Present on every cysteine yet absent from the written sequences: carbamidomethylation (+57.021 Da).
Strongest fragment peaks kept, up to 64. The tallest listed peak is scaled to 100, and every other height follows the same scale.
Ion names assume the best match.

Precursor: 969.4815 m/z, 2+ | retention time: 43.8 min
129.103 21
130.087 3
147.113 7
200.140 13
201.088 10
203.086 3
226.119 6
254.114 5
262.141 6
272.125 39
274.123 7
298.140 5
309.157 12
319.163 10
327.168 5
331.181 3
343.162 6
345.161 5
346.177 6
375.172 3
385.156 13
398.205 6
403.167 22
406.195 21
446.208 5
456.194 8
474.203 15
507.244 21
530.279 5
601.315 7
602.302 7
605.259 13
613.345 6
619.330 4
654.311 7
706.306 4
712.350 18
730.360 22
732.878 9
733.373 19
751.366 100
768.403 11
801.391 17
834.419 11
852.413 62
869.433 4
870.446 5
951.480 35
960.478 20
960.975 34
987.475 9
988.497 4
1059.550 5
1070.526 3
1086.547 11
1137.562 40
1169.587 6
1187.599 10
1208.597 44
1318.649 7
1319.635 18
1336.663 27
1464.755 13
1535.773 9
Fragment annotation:
147.113 y1 +K
262.141 y2 +D
319.163 y3 +G
406.195 y4 +S
507.244 y5 +T
654.311 y6 +F
751.366 y7 +P
852.413 y8 +T
951.480 y9 +V
1137.562 y10 +W
1208.597 y11 +A
1336.663 y12 +Q
1464.755 y13 +K
732.878 y13++
1187.599 b10
129.103 y1-H2O
130.087 y1-NH3
1318.649 y12-H2O
1319.635 y12-NH3
327.168 b3-H2O
1169.587 b10-H2O
960.478 precursor-H2O++
960.975 precursor-NH3++
346.177 internal TPF
605.259 internal PFTSGD
Plausible peptides:
* SKEQ(+0.98)KQAWVTPFTSGDK 0.90
PTMs: deamidation on Q4
Calculated monoisotopic mass: 1936.9531 Da
Precursor mass error: -2.4 ppm
Intensity explained: 60%
Bonds covered: 13 of 16
Protein: Short-chain specific acyl-CoA dehydrogenase, mitochondrial (ACADS, P16219)
Position in protein: 132-148
Organism: Homo sapiens
Stretches of unproven order: S1-Q4

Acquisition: The sample material stems from Homo sapiens. Peptide fragmentation: HCD.